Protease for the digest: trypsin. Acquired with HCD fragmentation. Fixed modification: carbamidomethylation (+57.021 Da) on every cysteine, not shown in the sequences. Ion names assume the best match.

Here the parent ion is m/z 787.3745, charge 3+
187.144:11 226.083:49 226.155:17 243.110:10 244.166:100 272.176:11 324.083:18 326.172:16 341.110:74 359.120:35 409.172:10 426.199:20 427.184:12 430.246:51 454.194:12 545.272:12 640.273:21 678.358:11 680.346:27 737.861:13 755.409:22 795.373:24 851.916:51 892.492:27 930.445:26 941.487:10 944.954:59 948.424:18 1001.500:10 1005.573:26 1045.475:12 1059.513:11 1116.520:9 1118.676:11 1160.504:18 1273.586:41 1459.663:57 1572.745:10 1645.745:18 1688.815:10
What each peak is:
y2	244.166
b3-H2O	341.110
y14^2	944.954
y3	430.246
y13^2	851.916
b2-H2O	226.083
b3	359.120
y10^2	680.346
y12^2	795.373
y6	755.409
b5-H2O	640.273
y2-H2O	226.155
internal-PLD	326.172
y11^2	737.861
b4-H2O	454.194
y4	545.272
y7	941.487
y15^2	1001.500
Putative peptide: ENDLWLDDFRDWPLDWPK
ID confidence: 0.99
Next best: none in contention
PTMs: none
Elemental formula: C111H150N26O32
Error: +4.5 ppm
Intensity explained: 60%
Bond coverage: 11 of 17
Measured neutral mass: 2359.102 Da